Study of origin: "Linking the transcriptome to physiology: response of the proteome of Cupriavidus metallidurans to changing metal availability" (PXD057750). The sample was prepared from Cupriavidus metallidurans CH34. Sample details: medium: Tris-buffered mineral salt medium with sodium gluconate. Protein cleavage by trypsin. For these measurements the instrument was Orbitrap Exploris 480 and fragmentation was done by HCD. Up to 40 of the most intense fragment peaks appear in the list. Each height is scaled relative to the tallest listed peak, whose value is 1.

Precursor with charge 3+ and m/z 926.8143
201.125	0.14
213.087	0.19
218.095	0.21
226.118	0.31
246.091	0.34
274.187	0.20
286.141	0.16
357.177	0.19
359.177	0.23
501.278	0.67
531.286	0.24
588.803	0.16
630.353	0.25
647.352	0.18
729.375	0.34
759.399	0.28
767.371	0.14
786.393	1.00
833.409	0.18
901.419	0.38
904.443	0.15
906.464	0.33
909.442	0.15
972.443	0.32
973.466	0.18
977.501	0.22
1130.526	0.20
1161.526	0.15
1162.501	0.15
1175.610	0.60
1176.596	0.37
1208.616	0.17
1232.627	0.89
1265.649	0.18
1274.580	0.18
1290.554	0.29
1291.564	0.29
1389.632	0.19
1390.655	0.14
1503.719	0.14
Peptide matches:
* AGPDPTWLAWLGPAIGPTAFEVGAEVR, 90%
Elemental formula: C130H192N32O36
Monoisotopic mass: 2777.4177 Da
Mass error: +1.2 ppm
Share of listed intensity explained: 36%
Bonds covered: 11 of 26
Species: Cupriavidus metallidurans
Measured neutral mass: 2777.421 Da
Stretches of unproven order: A1-P3, D4-A9, W10-L11, G12-I15, P17-T18, G23-E25, V26-R27
Annotation:
226.118  b3
274.187  y2
286.141  internal-EVG
357.177  internal-EVGA
531.286  y5
630.353  y6
759.399  y7
906.464  y8
909.442  b9
977.501  y9
1175.610  y11
1208.616  b11
1232.627  y12
Probable co-eluting peptide: NMITGAAQMDGAILVC[Carbamidomethyl]SAADGPMPQTR/3 at m/z 926.10, with b2 246.091, b3 359.177, y4 501.278, y7 786.393, y8 901.419, y11 1130.526, b13 1274.580, y12 1290.554